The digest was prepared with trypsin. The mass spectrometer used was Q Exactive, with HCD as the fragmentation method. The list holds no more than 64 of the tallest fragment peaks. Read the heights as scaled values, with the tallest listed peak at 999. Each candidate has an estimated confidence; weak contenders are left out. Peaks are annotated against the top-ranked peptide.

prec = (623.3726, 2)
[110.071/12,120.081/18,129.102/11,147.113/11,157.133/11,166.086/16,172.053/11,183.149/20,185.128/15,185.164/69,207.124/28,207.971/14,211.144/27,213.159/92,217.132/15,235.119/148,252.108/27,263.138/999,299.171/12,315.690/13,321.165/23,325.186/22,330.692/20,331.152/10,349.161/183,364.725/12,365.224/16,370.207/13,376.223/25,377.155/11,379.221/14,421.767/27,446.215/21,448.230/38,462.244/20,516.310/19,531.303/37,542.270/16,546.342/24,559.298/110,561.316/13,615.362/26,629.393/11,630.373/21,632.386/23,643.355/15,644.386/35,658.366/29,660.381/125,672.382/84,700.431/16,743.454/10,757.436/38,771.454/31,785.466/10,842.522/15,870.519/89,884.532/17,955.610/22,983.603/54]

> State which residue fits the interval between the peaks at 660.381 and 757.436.
Here the gap is 97.055, a match for proline (P) with its residue mass of 97.053.

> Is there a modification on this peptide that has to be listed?
Negative.

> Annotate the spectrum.
y(1)+ +F = 166.09; y(2)+ +P = 263.14; y(3)+ +I = 376.22; b(2)+ +LV = 213.16; b(5)+ +VPH = 546.34; b(6)+ +N = 660.38; b(6)++ = 330.69; b(7)+ +P = 757.44; b(7)++ = 379.22; b(8)+ +I = 870.52; b(9)+ +I = 983.60; b(6)-NH3+ = 643.36; a(2)+ = 185.16; a(6)+ = 632.39; a(8)+ = 842.52; a(9)+ = 955.61; internal PI-CO = 183.15; internal PH-CO = 207.12; internal PI = 211.14; internal PH = 235.12; internal HN = 252.11; internal NPI = 325.19; internal PHN = 349.16; internal PHNP = 446.22; internal VPHN = 448.23; internal HNPI = 462.24; internal PHNPI = 559.30; internal PHNPII = 672.38; immonium H = 110.07; immonium F = 120.08

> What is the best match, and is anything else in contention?
LVVPHNPIIPF 99%

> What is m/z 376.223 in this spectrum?
m/z 376.223: y(3)+, the last 3 residues (IPF), charge 1+.